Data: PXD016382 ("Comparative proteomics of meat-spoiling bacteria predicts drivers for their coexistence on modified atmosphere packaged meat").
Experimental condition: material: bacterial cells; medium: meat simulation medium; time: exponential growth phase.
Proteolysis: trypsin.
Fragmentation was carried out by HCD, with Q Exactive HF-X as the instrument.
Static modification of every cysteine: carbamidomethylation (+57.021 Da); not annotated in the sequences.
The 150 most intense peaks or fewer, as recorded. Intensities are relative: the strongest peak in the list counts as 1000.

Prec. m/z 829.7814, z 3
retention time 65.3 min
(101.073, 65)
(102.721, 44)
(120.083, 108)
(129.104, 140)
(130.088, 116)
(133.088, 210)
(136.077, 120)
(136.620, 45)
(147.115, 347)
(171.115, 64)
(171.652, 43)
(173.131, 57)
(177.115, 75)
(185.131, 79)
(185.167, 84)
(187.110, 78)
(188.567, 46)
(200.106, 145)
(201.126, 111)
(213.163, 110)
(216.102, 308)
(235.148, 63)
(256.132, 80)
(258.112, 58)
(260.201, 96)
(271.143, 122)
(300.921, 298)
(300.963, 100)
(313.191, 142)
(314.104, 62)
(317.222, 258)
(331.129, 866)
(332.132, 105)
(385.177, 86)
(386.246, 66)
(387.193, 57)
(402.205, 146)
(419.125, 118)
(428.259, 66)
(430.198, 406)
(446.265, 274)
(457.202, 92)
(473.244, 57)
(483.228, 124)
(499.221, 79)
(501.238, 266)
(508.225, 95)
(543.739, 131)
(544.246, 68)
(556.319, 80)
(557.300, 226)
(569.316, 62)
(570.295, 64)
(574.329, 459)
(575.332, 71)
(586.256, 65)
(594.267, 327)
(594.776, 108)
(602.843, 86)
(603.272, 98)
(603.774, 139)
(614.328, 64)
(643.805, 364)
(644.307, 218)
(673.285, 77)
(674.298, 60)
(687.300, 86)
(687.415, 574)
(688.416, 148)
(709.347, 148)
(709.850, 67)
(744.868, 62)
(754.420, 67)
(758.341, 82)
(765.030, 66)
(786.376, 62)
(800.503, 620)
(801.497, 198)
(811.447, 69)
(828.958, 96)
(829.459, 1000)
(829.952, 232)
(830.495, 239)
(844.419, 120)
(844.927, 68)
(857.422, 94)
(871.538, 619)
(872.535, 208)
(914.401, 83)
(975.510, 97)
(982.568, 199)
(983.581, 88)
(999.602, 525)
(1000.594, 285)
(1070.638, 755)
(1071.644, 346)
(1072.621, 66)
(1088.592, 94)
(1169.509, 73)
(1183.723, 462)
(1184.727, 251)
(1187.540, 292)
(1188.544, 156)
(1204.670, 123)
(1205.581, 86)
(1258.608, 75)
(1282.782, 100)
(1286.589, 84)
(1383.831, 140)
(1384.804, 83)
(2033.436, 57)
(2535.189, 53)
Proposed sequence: TNDVAGDGTTTATVLAQALIQEGLK
Conf.: secure
Also possible: none found
Modifications: none | Elemental formula: C105H179N29O40 | Theoretical neutral mass: 2486.2864 Da | Precursor mass error: +14.4 ppm | Share of listed intensity explained: 59% | Cleavages seen: 18 of 24 | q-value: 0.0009 | Species: Brochothrix thermosphacta | Observed mass: 2486.322 Da | Residues whose order the peaks leave open: T1-N2, G6-D7, G8-A12
Ions assigned: 147.115 is y1, 260.201 is y2, 317.222 is y3, 446.265 is y4, 574.329 is y5, 687.415 is y6, 800.503 is y7, 871.538 is y8, 999.602 is y9, 1070.638 is y10, 1183.723 is y11, 1282.782 is y12, 1383.831 is y13, 216.102 is b2, 331.129 is b3, 430.198 is b4, 501.238 is b5, 673.285 is b7, 129.104 is y1-H2O, 130.088 is y1-NH3, 428.259 is y4-H2O, 556.319 is y5-H2O, 557.300 is y5-NH3, 982.568 is y9-NH3, 314.104 is b3-NH3, 483.228 is b5-H2O, 914.401 is b10-H2O, 1187.540 is b13-H2O, 1286.589 is b14-H2O, 402.205 is a4, 473.244 is a5, 171.115 is int VA, 173.131 is int TV-CO, 185.131 is int LA, 185.167 is int VL-CO, 200.106 is int AQ, 201.126 is int TV, 213.163 is int VL, 258.112 is int QE, 271.143 is int AQA, 313.191 is int LAQ, 101.073 is imm. Q, 332.132 is b3 iso1, 575.332 is y5 iso1, 688.416 is y6 iso1, 872.535 is y8 iso1, 1071.644 is y10 iso1, 1184.727 is y11 iso1, 1188.544 is b13-H2O iso1